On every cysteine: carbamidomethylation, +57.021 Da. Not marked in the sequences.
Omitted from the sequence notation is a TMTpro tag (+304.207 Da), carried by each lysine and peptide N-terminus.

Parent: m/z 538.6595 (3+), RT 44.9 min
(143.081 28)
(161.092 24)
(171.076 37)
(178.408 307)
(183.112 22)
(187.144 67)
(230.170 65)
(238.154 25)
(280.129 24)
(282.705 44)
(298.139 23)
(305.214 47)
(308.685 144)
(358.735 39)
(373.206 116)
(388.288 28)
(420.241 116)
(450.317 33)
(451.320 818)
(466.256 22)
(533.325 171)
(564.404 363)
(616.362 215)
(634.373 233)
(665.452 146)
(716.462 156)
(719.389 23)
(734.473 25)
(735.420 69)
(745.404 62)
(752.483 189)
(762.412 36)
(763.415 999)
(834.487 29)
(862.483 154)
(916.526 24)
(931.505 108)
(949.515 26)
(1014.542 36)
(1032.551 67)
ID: DLTEVSTLK (near certain)
Mods: only the fixed ones | Molecular formula: C59[13C]14H126N12[15N]4O23 | Cleavages seen: 8 of 8 | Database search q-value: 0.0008 | Source protein: DCC-interacting protein 13-beta (APPL2, Q8NEU8) | Protein positions: 122-130 | Observed mass: 1612.957 Da
What each peak is:
* 282.705 = y2++
* 305.214 = tag ion
* 420.241 = b1+
* 451.320 = y1+
* 533.325 = b2+
* 564.404 = y2+
* 616.362 = b3-H2O+
* 634.373 = b3+
* 665.452 = y3+
* 734.473 = y4-H2O+
* 735.420 = a4+
* 745.404 = b4-H2O+
* 752.483 = y4+
* 763.415 = b4+
* 834.487 = a5+
* 862.483 = b5+
* 931.505 = b6-H2O+
* 949.515 = b6+
* 1032.551 = b7-H2O+

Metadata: Biological source: Homo sapiens. Proteins were digested with trypsin. Acquisition details: instrument Orbitrap Fusion Lumos, fragmentation HCD.